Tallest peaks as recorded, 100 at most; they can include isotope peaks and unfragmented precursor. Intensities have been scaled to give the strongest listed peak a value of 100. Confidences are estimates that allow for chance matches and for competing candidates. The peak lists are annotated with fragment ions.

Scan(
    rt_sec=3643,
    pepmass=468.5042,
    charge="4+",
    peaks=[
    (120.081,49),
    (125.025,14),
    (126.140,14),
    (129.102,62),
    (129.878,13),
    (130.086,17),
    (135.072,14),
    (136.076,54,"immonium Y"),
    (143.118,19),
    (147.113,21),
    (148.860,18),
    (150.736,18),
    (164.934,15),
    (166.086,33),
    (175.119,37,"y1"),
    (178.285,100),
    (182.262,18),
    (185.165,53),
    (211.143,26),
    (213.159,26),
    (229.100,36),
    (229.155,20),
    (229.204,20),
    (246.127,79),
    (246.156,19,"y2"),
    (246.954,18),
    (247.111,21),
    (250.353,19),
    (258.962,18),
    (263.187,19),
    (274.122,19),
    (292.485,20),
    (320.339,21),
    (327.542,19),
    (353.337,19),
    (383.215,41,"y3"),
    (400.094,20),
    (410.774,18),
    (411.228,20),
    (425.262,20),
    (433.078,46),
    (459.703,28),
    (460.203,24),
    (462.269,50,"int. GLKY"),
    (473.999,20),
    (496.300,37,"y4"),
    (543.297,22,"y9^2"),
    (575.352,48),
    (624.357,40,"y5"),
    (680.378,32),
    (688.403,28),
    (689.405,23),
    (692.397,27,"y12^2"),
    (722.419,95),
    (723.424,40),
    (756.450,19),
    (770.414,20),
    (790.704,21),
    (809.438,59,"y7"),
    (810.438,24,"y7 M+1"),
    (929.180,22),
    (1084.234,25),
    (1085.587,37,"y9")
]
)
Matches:
1. VC(cam)LDGLKYLGQQIHAR 0.98
Mods: carbamidomethylation on C2
Precursor mass error: -0.3 ppm
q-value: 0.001

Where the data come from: The biological source of the sample is Homo sapiens. Recombinant Rab5a(Q79L, S84BrCO6K)-GTP incubated with VPS34 or complex II; crosslinked product excised from SDS-PAGE gel (~126 kDa), in-gel digested; LC-MS/MS on Orbitrap Fusion Lumos for crosslink identification. Conditions of this sample: material: SDS-PAGE gel band of crosslinked product (~126 kDa); treatment: crosslinking with Rab5a(Q79L)-GTP carrying BrCO6K at position 84; crosslinking partner: VPS34 complex II. The peptides result from digestion with trypsin. The mass spectrometer used for acquisition was Orbitrap Fusion Lumos.